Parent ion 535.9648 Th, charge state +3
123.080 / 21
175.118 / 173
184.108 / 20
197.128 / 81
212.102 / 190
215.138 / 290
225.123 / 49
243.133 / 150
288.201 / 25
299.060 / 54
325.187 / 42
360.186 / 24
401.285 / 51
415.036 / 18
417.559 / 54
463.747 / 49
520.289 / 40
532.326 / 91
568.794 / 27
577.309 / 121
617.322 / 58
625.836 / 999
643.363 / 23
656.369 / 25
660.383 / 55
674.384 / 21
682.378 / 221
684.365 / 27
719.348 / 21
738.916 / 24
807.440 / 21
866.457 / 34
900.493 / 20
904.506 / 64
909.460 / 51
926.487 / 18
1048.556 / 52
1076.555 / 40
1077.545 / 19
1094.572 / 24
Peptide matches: not identified
Observed mass: 1604.873 Da

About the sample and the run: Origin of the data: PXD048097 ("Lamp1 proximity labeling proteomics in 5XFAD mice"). The material is from Mus musculus. The proteins had been digested by trypsin. Tandem mass spectra were obtained on Q Exactive by means of HCD fragmentation.